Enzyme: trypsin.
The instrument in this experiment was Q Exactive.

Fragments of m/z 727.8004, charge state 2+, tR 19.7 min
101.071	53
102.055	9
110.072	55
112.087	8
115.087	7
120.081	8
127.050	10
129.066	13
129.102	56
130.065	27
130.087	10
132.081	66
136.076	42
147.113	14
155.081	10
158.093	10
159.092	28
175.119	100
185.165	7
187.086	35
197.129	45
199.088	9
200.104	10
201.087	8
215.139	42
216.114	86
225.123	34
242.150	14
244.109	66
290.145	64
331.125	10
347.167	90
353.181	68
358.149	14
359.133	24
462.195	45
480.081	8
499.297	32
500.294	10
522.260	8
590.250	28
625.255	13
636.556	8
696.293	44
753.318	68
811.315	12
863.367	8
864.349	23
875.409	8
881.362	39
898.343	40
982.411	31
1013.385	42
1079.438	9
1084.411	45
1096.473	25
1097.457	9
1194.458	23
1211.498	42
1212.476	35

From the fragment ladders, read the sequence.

With a charge of 2+, the precursor at m/z 727.8004 amounts to 1453.586 Da as a neutral molecule.

y series, C-terminal end first, starting from the mass of water plus a proton (19.018):
y1 175.119: +156.101 = R
y2 290.145: +115.026 = D
y3 347.167: +57.022 = G
y4 462.195: +115.028 = D
y5 590.250: +128.055 = Q
y6 753.318: +163.068 = Y
y7 881.362: +128.044 = Q
y8 982.411: +101.049 = T
y9 1096.473: +114.062 = N
y10 1211.498: +115.025 = D
Subtract the last y ion from the whole peptide (MH+): 243.10 = a gap that may be D + Q, or E + N, or G + W (this step gives no order)

b series (read from the N-terminus; start 1.007, a proton):
b2 244.109: +243.102 = a gap that may be D + Q, or E + N, or G + W (this step gives no order)
b3 359.133: +115.024 = D

Combined: [243.102 Da]DNTQYQDGDR. These steps give only the mass of each gap.

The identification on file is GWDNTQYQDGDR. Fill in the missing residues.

Gap 243.102 -> GW (243.101)
Calculated mass 1453.586 Da; observed 1453.586 Da.

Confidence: near certain
Peak annotations: 175.119 (y1); 347.167 (y3); 216.114 (a2); 753.318 (y6); 244.109 (b2); 290.145 (y2); 101.071 (imm Q); 462.195 (y4); 1211.498 (y10); 136.076 (imm Y); 881.362 (y7); 982.411 (y8); 159.092 (imm W); 590.250 (y5); 1096.473 (y9); 359.133 (b3); 864.349 (y7-NH3); 1194.458 (y10-NH3); 331.125 (internal-DNT); 158.093 (y1-NH3); 1079.438 (y9-NH3); 112.087 (imm R-NH3); 863.367 (y7-H2O)